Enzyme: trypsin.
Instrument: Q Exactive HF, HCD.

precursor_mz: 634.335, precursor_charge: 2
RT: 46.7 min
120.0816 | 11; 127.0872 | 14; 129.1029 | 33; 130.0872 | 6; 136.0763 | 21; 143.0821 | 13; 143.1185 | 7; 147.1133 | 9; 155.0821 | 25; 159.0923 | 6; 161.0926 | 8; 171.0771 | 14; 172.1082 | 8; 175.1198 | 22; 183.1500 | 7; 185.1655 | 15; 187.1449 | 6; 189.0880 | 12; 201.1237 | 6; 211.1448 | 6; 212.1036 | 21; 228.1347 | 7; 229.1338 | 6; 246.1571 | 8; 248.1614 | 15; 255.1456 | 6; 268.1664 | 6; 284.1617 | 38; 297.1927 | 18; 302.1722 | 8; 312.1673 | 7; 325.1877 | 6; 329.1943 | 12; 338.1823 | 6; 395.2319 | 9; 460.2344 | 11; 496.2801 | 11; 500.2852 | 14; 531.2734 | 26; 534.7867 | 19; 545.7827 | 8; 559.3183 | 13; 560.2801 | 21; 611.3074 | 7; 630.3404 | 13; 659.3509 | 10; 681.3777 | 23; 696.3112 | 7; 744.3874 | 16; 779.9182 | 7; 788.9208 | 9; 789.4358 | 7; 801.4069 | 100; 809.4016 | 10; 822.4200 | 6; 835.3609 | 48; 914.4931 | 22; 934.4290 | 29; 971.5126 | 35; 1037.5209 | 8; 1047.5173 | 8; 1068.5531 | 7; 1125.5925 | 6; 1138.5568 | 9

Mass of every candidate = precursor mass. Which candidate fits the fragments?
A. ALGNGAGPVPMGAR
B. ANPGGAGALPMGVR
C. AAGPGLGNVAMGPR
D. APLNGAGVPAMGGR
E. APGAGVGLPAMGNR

Best fit: C
Tally of matched b and y ions: 4 for A, 1 for B, 12 for C, 2 for D and 3 for E.

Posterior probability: 99%
Identified fragments: y8 at 801.4069, y10 at 971.5126, y5 at 531.2734, y9 at 914.4931, y1 at 175.1198, int GPG at 212.1036, y11 2+ at 534.7867, y7 at 744.3874, y6 at 630.3404, b2 at 143.0821, y3 at 329.1943, y4 at 460.2344, a3 at 172.1082, y3-NH3 at 312.1673, int GLG at 228.1347, y12 at 1125.5925, y2-NH3 at 255.1456, int PGL at 268.1664, int GPGL at 325.1877